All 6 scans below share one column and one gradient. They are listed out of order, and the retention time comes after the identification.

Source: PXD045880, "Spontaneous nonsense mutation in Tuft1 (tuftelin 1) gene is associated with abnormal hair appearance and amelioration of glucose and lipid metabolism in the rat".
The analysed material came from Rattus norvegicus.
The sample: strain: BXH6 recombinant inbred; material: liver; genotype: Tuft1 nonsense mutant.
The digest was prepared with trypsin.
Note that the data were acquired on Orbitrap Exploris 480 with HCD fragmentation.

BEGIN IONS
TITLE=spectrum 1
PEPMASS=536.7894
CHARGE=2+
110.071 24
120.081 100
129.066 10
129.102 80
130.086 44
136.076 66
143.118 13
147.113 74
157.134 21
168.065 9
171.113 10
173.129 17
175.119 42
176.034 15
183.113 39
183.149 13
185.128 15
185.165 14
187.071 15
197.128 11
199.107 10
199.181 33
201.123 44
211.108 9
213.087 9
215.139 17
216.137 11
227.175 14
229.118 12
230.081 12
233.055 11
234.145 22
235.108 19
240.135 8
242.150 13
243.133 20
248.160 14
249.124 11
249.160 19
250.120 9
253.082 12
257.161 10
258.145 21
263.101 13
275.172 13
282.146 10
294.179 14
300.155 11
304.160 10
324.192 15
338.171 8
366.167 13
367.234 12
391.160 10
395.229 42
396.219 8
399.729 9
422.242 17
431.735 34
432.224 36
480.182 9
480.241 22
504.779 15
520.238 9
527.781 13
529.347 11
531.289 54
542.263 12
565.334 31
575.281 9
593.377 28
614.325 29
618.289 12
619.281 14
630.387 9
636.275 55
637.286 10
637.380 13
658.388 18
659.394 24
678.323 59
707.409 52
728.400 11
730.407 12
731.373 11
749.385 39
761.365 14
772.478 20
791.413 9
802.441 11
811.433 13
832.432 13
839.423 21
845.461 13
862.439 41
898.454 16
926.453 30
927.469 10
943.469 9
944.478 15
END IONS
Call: (pyro)-QVLIRPC(mmts)SK
Confidence: 95%
Peak identities: {"y1-H2O": 129.102, "y1-NH3": 130.086, "y1": 147.113, "a2": 183.113, "b2": 211.108, "y2-H2O": 216.137, "y2": 234.145, "b3": 324.192, "y7^2": 431.735, "precursor-H2O^2": 527.781, "b5": 593.377, "y5-H2O": 618.289, "y6-H2O": 731.373, "y6": 749.385, "a7": 811.433, "b7": 839.423, "b8": 926.453}
tR = 68.8 min

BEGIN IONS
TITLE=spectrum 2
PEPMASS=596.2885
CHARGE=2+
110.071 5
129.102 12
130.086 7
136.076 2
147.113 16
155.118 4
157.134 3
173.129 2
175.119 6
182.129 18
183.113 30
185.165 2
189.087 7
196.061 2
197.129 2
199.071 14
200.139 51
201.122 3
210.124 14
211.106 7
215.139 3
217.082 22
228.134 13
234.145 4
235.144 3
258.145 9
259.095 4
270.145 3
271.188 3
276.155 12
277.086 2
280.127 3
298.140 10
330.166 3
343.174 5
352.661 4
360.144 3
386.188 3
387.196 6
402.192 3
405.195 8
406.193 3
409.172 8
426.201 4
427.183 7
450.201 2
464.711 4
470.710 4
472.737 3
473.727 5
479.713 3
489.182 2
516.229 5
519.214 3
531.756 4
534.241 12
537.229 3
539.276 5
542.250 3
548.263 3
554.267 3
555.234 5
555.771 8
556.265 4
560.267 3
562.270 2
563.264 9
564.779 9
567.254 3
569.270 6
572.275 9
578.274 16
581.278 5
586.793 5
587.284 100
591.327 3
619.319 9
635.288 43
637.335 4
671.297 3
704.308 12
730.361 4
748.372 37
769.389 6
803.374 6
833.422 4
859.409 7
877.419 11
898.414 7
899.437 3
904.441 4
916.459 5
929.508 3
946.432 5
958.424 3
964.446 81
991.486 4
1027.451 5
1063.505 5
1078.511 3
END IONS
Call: QVSELTEEEK
Confidence: 99%
Peak identities: {"y1-H2O": 129.102, "y1-NH3": 130.086, "y1": 147.113, "int. SE-CO": 189.087, "int. LT-H2O": 197.129, "int. SE-H2O": 199.071, "a2": 200.139, "b2-H2O": 210.124, "b2-NH3": 211.106, "int. LT": 215.139, "int. SE": 217.082, "b2": 228.134, "y2-H2O": 258.145, "int. EE": 259.095, "y2": 276.155, "b3-NH3": 298.140, "int. SEL": 330.166, "y3": 405.195, "b4-H2O": 426.201, "b4-NH3": 427.183, "int. TEEE": 489.182, "y4-H2O": 516.229, "y4": 534.241, "precursor-H2O^2": 587.284, "y5": 635.288, "y6-H2O": 730.361, "y6": 748.372, "y7-H2O": 859.409, "y7": 877.419, "b8-H2O": 898.414, "y8-H2O": 946.432, "y8": 964.446, "b9-H2O": 1027.451, "y9": 1063.505}
tR = 29.2 min

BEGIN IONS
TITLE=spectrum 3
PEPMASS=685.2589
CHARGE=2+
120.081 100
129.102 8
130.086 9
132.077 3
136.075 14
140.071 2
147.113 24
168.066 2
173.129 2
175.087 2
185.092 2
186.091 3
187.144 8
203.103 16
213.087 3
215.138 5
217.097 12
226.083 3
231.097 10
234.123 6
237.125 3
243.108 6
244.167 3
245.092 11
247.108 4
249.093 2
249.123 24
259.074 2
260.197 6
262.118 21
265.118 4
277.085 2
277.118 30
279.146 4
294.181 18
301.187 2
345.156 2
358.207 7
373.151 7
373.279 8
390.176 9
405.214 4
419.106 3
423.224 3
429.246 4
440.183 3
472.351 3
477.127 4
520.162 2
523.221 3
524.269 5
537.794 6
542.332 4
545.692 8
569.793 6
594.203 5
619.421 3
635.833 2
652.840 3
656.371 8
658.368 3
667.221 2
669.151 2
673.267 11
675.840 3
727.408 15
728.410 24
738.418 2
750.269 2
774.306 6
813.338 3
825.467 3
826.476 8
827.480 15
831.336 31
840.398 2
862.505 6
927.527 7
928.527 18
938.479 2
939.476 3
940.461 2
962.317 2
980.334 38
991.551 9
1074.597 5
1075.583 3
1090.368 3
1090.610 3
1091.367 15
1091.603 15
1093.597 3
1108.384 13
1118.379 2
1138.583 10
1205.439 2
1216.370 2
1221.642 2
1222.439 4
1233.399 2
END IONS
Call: FNQC(mmts)GTC(mmts)TEFK
Confidence: 99%
Peak identities: {"F immonium": 120.081, "y1-H2O": 129.102, "y1-NH3": 130.086, "y1": 147.113, "a2": 234.123, "int. NQ": 243.108, "b2-NH3": 245.092, "int. EF-CO": 249.123, "b2": 262.118, "int. EF": 277.118, "y2": 294.181, "b3-NH3": 373.151, "b3": 390.176, "y3-H2O": 405.214, "y3": 423.224, "y4": 524.269, "y9-H2O^2": 545.692, "y5": 673.267, "y7": 831.336, "y8-H2O": 962.317, "y8": 980.334, "y9-NH3": 1091.367, "y9": 1108.384, "y10": 1222.439}
Apparently also in the isolation window: TEM(ox)ENEFVLIK, charge 2, m/z 684.84; its peaks: b2 231.097, y2 260.197, y3 373.279, y4 472.351, y5 619.421, y7 862.505, y8 991.551, y9 1138.583
tR = 71.1 min

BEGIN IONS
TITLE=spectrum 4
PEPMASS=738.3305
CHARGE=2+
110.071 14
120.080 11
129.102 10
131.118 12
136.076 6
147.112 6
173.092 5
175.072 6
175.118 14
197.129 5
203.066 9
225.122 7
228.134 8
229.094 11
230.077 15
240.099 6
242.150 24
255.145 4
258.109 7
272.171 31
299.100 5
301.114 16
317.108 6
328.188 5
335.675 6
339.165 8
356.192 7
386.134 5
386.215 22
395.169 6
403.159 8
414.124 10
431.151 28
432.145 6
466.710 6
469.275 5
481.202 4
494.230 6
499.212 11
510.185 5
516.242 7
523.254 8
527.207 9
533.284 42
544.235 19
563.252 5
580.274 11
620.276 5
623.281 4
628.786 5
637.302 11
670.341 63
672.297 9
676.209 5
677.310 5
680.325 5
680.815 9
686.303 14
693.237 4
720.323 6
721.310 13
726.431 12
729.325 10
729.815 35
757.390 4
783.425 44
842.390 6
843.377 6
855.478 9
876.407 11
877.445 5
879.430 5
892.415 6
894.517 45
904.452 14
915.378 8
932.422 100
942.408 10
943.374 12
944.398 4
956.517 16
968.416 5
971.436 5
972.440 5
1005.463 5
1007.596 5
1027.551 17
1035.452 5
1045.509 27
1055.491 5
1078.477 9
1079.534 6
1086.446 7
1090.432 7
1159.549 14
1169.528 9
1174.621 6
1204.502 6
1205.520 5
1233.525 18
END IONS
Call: DSNNLC(mmts)LHFNPR
Confidence: 99%
Peak identities: {"H immonium": 110.071, "F immonium": 120.080, "a2": 175.072, "y1": 175.118, "b2": 203.066, "int. NL": 228.134, "int. NN": 229.094, "y2-NH3": 255.145, "y2": 272.171, "b3-H2O": 299.100, "b3": 317.108, "y3": 386.215, "a4": 403.159, "b4-NH3": 414.124, "b4": 431.151, "y7^2": 466.710, "a5": 516.242, "y8^2": 523.254, "b5-NH3": 527.207, "y4": 533.284, "b5": 544.235, "y9^2": 580.274, "y10-NH3^2": 628.786, "y10^2": 637.302, "y5": 670.341, "y11-NH3^2": 672.297, "b6-NH3": 676.209, "y11^2": 680.815, "b6": 693.237, "precursor-H2O^2": 729.325, "precursor-NH3^2": 729.815, "y6": 783.425, "a8": 915.378, "y7": 932.422, "b8": 943.374, "y8": 1045.509, "b9": 1090.432, "y9": 1159.549, "b10": 1204.502}
tR = 69.2 min

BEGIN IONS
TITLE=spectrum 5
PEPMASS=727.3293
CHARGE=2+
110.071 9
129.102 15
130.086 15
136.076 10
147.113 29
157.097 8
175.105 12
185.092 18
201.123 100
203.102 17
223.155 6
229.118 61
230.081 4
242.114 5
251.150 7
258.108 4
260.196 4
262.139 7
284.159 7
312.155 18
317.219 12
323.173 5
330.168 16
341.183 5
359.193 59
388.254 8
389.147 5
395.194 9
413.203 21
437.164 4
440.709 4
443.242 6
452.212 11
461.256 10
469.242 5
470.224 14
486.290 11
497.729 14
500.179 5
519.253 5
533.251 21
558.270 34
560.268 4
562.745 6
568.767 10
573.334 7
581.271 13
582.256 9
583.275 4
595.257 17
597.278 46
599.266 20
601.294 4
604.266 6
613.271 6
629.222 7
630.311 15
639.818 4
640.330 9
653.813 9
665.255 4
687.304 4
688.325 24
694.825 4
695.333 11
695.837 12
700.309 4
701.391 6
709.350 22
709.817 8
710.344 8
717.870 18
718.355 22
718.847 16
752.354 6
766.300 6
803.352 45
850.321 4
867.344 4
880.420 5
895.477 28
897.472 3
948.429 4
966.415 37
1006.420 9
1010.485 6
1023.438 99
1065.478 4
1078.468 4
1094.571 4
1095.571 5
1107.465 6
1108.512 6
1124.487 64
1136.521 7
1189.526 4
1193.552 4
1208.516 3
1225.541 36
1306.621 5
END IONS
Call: DLTTGYDSNQPDK
Confidence: 99%
Peak identities: {"y1-H2O": 129.102, "y1-NH3": 130.086, "Y immonium": 136.076, "y1": 147.113, "int. TT-H2O": 185.092, "a2": 201.123, "int. TT": 203.102, "b2": 229.118, "y2": 262.139, "b3-H2O": 312.155, "b3": 330.168, "y3-H2O": 341.183, "y3": 359.193, "b4-H2O": 413.203, "int. TGYD": 437.164, "y4-H2O": 469.242, "b5-H2O": 470.224, "y10^2": 562.745, "y5": 601.294, "y11-H2O^2": 604.266, "y11^2": 613.271, "y6": 688.325, "y7": 803.352, "y8": 966.415, "y9-NH3": 1006.420, "y9": 1023.438, "y10-NH3": 1107.465, "y10": 1124.487, "y11-NH3": 1208.516, "y11": 1225.541}
tR = 39.8 min

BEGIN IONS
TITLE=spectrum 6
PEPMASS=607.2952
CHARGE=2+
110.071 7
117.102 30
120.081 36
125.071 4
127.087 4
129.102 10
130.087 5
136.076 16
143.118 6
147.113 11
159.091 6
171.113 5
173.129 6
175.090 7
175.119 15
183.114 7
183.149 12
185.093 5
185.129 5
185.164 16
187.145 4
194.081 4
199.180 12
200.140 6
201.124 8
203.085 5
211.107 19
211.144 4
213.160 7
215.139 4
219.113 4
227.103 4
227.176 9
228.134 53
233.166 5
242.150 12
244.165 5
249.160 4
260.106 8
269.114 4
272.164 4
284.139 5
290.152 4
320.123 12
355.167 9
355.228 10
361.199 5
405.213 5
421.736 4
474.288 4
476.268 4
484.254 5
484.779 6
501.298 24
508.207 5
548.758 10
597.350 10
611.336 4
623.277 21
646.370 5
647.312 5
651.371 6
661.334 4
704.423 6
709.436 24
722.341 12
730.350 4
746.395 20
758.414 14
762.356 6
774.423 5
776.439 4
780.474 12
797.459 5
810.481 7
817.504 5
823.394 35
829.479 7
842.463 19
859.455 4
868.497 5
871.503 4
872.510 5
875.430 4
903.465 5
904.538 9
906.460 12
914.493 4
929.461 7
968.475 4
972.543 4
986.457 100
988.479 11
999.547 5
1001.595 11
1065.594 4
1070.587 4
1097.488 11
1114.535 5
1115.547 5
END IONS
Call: VQYTVC(mmts)IWR
Confidence: 99%
Peak identities: {"Y immonium": 136.076, "W immonium": 159.091, "y1": 175.119, "a2": 200.140, "b2-NH3": 211.107, "b2": 228.134, "y2": 361.199, "y3": 474.288, "y8-H2O^2": 548.758, "y4": 623.277, "y5": 722.341, "y6": 823.394, "y7": 986.457, "y8-NH3": 1097.488, "y8": 1114.535, "y8 M+1": 1115.547}
tR = 88.9 min